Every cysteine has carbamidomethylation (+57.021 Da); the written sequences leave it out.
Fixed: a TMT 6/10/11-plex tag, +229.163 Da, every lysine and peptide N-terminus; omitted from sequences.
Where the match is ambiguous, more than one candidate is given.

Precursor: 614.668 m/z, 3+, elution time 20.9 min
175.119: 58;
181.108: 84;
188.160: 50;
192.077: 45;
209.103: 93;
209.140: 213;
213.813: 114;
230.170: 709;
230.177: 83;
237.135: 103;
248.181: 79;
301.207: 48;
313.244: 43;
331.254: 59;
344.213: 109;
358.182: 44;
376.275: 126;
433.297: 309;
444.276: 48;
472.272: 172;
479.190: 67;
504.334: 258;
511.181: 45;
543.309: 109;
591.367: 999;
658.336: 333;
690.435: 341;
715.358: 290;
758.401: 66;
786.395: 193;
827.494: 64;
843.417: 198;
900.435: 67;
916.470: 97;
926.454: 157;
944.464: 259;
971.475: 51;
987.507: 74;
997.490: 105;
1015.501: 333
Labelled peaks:
- 376.28: y1
- 433.30: y2
- 504.33: y3
- 591.37: y4
- 690.44: y5
- 827.49: y6
- 344.21: b1
- 472.27: b2
- 543.31: b3
- 658.34: b4
- 715.36: b5
- 786.40: b6
- 843.42: b7
- 944.46: b8
- 1015.50: b9
- 926.45: b8-H2O
- 997.49: b9-H2O
- 444.28: a2
- 758.40: a6
- 916.47: a8
- 987.51: a9
- 181.11: AH-CO internal
- 209.10: AH internal
- 209.14: HV-CO internal
- 237.14: HV internal
- 230.17: whole tag
Sequence: NQADGAGTAHVSAGK (confidence 99%)
Modified residues: only the fixed ones | Calculated mass: 1840.9797 Da | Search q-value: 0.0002 | Neutral mass: 1840.982 Da

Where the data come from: Origin (species): Mus musculus. Hippocampus extracted with RIPA; insoluble pellet in 8 M urea/2% SDS, in-gel digestion, TMT labeling, basic pH RP-HPLC into 80 fractions, 2.5 h C18 nanoLC gradient, Q Exactive HF data-dependent MS/MS. Digestion of the proteins employed trypsin. Instrument used: Q Exactive HF. Fragmentation used: HCD.